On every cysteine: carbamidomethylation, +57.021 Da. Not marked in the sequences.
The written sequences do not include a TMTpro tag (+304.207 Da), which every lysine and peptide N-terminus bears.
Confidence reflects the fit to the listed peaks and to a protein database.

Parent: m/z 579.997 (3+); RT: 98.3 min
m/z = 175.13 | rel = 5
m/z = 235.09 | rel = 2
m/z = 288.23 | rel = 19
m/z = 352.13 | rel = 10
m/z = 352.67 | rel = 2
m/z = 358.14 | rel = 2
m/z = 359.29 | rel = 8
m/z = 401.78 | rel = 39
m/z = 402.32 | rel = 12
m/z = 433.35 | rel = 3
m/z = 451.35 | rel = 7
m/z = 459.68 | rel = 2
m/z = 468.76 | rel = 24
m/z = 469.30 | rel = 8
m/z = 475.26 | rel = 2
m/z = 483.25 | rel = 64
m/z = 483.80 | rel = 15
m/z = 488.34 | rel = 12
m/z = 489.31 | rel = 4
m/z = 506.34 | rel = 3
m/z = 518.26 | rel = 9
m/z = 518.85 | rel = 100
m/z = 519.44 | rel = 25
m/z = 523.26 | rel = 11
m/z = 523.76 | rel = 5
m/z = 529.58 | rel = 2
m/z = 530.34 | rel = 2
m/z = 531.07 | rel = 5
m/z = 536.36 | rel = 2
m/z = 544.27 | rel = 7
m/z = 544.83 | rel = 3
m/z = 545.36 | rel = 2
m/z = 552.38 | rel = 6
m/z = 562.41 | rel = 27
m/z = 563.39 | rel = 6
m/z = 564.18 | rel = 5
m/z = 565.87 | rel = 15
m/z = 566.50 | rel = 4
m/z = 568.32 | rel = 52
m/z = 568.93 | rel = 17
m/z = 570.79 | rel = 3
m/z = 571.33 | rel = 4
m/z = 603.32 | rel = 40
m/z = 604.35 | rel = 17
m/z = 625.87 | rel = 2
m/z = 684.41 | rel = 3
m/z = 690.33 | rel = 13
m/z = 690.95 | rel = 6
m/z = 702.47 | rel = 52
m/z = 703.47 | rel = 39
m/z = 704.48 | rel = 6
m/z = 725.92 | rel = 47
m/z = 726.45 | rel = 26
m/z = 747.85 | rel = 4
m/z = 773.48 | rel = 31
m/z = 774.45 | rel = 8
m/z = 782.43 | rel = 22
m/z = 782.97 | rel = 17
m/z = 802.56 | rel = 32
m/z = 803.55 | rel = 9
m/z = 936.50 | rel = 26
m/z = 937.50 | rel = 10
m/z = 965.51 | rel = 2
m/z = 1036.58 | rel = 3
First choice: AVEVVYAVDEALR (99%)
Calculated monoisotopic mass: 1736.9633 Da
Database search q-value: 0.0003
Source protein: Cytochrome-C3 hydrogenase alpha chain (KY5_7225, A0A291QLA7)
Location: 319-331
Species: Streptomyces formicae
Precursor neutral mass: 1736.969 Da
Order not fixed by the main ion series: A1-V4
Labelled peaks: 175.13 y1, 288.23 y2, 359.29 y3, 488.34 y4, 603.32 y5, 702.47 y6, 773.48 y7, 936.50 y8, 468.76 y8++, 518.26 y9++, 802.56 b5, 401.78 b5++, 965.51 b6, 483.25 b6++, 1036.58 b7, 625.87 b9++, 690.33 b10++, 725.92 b11++, 782.43 b12++, 684.41 y6-H2O, 352.13 y6++ or b4++, 489.31 y4 13C, 774.45 y7 13C, 803.55 b5 13C, 937.50 y8 13C

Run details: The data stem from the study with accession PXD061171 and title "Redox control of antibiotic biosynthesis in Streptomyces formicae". Material from Streptomyces formicae was analysed. Protein digestion was performed with trypsin. For these measurements the instrument was Orbitrap Eclipse and fragmentation was done by CID. Fragment masses are of low resolution, good to about 0.5 m/z.